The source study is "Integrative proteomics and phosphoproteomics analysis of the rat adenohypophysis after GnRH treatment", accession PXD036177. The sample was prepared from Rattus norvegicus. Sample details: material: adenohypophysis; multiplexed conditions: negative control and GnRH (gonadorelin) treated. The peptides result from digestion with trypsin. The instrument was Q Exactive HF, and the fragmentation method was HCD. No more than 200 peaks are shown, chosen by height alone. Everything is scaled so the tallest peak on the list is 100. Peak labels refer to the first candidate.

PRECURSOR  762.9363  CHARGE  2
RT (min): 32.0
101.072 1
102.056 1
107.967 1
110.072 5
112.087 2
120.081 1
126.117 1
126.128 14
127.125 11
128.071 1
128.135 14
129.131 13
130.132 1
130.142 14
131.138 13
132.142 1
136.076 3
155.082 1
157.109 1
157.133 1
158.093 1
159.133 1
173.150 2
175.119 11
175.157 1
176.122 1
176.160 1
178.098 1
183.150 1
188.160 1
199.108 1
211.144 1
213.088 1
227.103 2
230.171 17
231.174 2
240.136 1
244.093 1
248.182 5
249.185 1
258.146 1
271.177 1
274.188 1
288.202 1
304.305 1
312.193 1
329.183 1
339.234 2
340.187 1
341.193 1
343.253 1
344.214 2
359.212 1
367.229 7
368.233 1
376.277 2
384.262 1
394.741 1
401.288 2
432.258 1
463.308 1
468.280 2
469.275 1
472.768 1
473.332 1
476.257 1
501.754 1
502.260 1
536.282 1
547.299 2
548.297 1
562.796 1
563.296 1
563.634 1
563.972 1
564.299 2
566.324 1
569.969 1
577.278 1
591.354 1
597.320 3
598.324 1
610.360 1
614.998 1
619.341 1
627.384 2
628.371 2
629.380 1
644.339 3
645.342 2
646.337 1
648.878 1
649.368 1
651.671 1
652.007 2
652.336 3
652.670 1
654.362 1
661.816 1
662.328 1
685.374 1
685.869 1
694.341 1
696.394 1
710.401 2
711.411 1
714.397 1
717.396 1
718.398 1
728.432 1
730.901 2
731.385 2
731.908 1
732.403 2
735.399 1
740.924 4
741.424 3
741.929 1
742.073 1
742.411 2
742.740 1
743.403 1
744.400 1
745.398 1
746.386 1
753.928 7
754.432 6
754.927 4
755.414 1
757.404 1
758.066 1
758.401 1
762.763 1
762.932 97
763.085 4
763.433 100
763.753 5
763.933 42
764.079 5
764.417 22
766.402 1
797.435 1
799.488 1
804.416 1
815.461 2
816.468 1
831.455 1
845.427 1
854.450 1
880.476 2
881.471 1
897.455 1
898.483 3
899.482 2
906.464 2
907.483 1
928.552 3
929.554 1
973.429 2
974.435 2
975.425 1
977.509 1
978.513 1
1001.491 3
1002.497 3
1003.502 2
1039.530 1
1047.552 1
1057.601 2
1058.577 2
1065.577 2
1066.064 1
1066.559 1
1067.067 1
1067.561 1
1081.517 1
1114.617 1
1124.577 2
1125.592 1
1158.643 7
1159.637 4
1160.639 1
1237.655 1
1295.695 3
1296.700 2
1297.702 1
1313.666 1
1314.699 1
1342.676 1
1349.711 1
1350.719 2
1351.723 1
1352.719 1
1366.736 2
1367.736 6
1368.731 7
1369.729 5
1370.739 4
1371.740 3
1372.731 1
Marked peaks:
763.43 precursor++ iso1
762.93 precursor++
763.93 precursor++ iso2
230.17 whole tag
126.13 reporter ion
128.14 reporter ion
130.14 reporter ion
129.13 reporter ion
131.14 reporter ion
175.12 y_1
127.13 reporter ion
1158.64 y_10
367.23 b_1
753.93 precursor-H2O++
754.43 precursor-H2O++ iso1
110.07 imm H
1159.64 y_10 iso1
898.48 b_6
928.55 y_8
597.32 b_3
401.29 y_3
339.23 a_1
815.46 y_7
1057.60 y_9
710.40 b_4
627.38 y_5
899.48 b_6 iso1
231.17 whole tag iso1
468.28 b_2
1124.58 b_8
880.48 b_6-H2O
112.09 imm R-NH3
1237.66 b_9
929.55 y_8 iso1
977.51 b_7-H2O
368.23 b_1 iso1
978.51 b_7-H2O iso1
1160.64 y_10 iso2
619.34 b_9++
102.06 imm E
562.80 b_8++
158.09 y_1-NH3
271.18 y_2-NH3
340.19 internal PEL
797.44 b_5
384.26 y_3-NH3
728.43 y_6
563.30 b_8++ iso1
610.36 y_5-NH3
816.47 y_7 iso1
598.32 b_3 iso1
288.20 y_2
132.14 reporter ion iso1
881.47 b_6-H2O iso1
176.12 y_1 iso1
130.13 reporter ion
157.11 y_1-H2O
126.12 reporter ion
Possible peptides:
1. [TMT6plex]-HTELSTPELLR: 99%
Mods: a TMT 6/10/11-plex tag on the N-terminus | Molecular formula: C64[13C]4H114N17[15N]O21 | Calculated monoisotopic mass: 1523.8510 Da | Mass error: +4.6 ppm | Intensity explained: 66% | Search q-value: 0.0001 | Species: Rattus norvegicus | Precursor neutral mass: 1523.858 Da